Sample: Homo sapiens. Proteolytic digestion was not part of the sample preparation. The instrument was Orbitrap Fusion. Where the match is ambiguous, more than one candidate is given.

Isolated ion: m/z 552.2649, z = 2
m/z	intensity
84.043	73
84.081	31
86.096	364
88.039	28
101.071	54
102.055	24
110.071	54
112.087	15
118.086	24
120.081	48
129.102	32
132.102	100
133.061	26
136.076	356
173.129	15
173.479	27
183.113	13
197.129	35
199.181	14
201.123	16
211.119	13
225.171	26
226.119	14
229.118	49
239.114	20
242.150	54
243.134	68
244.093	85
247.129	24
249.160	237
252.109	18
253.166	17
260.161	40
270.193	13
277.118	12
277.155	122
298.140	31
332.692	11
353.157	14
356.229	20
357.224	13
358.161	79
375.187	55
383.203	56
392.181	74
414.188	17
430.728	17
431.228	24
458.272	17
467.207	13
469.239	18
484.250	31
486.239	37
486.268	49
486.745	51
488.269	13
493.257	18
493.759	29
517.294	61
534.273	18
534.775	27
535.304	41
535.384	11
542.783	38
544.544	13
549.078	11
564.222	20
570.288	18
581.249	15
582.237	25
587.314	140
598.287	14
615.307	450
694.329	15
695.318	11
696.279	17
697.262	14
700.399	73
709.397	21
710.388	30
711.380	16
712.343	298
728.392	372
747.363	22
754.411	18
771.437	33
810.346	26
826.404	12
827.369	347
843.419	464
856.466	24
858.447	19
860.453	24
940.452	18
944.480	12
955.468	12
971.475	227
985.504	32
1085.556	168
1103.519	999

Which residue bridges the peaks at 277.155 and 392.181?
A residue mass of 115.027, that of aspartate (D), matches the observed gap of 115.026.

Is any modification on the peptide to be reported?
No, there is none to report.

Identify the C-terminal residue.
Leucine or isoleucine (L/I).

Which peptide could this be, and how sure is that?
YIDPMTHNL
Probability correct: 99%
Other candidates: none close

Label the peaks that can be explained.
{"86.096": "immonium L/I", "88.039": "immonium D", "110.071": "immonium H", "132.102": "y1", "136.076": "immonium Y", "229.118": "y2-17", "249.160": "a2", "277.155": "b2", "353.157": "int THN", "383.203": "y3", "392.181": "b3", "414.188": "y7(2+)", "467.207": "int PMTH", "484.250": "y4", "581.249": "int PMTHN", "694.329": "y6-18", "695.318": "y6-17", "712.343": "y6", "810.346": "y7-17", "827.369": "y7", "940.452": "y8", "1103.519": "parent"}
Probably co-isolated: RLSEEIDQL (2+, m/z 551.79): y2 260.161, b2 270.193, b3 357.224, y3 375.187, b4 486.268, y4 488.269, b5 615.307, b6 728.392, b7 843.419, b8 971.475